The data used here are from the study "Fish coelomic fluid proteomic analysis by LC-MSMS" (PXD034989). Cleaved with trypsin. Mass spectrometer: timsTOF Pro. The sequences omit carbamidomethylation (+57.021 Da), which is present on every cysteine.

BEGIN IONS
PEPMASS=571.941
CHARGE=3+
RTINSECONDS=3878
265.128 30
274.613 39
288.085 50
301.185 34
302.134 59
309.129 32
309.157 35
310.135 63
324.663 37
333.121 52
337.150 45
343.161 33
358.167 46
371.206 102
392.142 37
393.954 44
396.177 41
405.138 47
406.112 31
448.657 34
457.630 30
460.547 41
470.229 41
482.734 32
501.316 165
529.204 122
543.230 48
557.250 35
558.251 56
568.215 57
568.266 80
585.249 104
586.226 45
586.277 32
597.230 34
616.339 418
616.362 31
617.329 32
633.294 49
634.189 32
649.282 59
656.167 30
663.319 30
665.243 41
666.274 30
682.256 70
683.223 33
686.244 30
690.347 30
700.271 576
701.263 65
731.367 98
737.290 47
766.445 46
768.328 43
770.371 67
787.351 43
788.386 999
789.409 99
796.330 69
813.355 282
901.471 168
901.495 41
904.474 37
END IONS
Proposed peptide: NGHFEDLLGDDINVR
Assignment confidence: 99%
Elemental formula: C73H112N22O26
Monoisotopic mass: 1712.8118 Da
Bond coverage: 9 of 14
Order taken from the database: N1-H3, F4-E5, I12-V14
Explained peaks:
internal-GDD: 288.085
b3+: 309.129
internal-DIN: 343.161
y3-NH3+: 371.206
internal-FED: 392.142
y4+: 501.316
internal-HFED: 529.204
a5+: 557.250
b5-NH3+: 568.215
b5+: 585.249
y5+: 616.339
b6-H2O+: 682.256
b6+: 700.271
y6+: 731.367
b14++: 770.371
y7+: 788.386
b7-NH3+: 796.330
b7+: 813.355
y8+: 901.471